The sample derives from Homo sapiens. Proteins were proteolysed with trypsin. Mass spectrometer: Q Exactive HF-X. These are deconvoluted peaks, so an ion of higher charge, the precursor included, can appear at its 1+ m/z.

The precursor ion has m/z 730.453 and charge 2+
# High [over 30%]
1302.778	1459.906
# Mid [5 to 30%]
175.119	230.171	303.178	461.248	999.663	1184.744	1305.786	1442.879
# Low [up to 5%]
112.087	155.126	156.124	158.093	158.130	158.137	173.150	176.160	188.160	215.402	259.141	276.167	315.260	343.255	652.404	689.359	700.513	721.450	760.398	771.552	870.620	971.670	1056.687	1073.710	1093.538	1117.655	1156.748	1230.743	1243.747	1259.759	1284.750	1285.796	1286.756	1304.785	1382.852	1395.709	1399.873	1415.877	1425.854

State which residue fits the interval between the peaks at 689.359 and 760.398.
The interval measures 71.039 and matches alanine (A), residue mass 71.037.

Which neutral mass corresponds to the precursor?
The expression (m/z − 1.00728) × 2 evaluates to 1458.891 Da.

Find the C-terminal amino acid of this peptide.
R, that is, arginine.

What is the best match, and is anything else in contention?
(tmt)-IK(tmt)AVEGQTR, 0.99

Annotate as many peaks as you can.
y1 +R = 175.119, y2 +T = 276.167, y4 +GQ = 461.248, y6 +VE = 689.359, y7 +A = 760.398, y8 +K(tmt) = 1117.655, b1 +(tmt)-I = 343.255, b2 +K(tmt) = 700.513, b3 +A = 771.552, b4 +V = 870.620, b5 +E = 999.663, b6 +G = 1056.687, b7 +Q = 1184.744, b8 +T = 1285.796, y1-NH3 = 158.093, y2-NH3 = 259.141, a1 = 315.260, a5 = 971.670, a7 = 1156.748, p-H2O++ = 721.450, p = 1459.906, immonium R-NH3 = 112.087, whole tag = 230.171